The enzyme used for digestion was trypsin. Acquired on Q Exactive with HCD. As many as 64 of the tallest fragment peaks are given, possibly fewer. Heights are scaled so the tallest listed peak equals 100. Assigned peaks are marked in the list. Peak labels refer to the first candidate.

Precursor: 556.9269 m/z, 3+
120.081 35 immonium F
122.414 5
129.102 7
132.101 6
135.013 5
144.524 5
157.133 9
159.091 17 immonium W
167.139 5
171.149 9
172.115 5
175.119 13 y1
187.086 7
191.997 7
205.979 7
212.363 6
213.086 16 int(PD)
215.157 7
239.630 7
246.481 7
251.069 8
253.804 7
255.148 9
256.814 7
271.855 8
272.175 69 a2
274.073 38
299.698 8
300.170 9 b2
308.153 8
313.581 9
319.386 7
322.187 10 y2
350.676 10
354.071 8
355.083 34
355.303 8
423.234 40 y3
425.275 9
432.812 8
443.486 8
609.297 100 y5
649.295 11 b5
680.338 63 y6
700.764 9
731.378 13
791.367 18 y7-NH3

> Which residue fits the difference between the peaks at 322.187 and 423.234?
The observed gap, 101.047, agrees with the residue mass of threonine (T), 101.048.

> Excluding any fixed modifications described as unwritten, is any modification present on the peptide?
Modifications to report: none.

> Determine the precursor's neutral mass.
1667.759 Da, from (m/z − 1.00728) × 3.

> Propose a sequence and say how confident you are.
WIFDSPDQAGETFR (99%)

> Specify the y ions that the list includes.
y1, y2, y3, y5 and y6.

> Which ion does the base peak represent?
The peak at m/z 609.297 is the ion y5, which here means the last 5 residues (GETFR), charge 1+.

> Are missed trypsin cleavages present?
No, none.